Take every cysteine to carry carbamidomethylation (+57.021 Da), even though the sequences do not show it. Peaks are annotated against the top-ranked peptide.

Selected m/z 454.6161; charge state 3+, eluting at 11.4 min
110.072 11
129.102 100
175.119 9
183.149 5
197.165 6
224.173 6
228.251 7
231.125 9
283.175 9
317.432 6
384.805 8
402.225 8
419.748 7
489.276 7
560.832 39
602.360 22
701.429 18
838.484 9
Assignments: 110.07 immonium H, 175.12 y1+, 224.17 b2-H2O+, 283.18 internal PGK, 419.75 y7++, 489.28 y4+, 560.83 y10++, 602.36 y5+, 701.43 y6+, 838.48 y7+
Potential peptides:
* KLPGKHVIVNTR: very high, 99%
Elemental formula: C61H108N20O15; Calculated monoisotopic mass: 1360.8303 Da; Precursor mass error: -2.8 ppm; Backbone bonds with an ion: 6 of 11; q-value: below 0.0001; Protein: Peptidyl-dipeptidase DCP (CCNA_03816, A0A0H3CG38); Neutral mass: 1360.826 Da

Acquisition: Taxonomy: Caulobacter vibrioides. Experimental condition: strain: NA1000 derivative; material: cells; extract: anti-FLAG co-immunoprecipitation after formaldehyde crosslinking. The peptides come from proteins digested with trypsin. Instrument = Q Exactive Plus; fragmentation = HCD.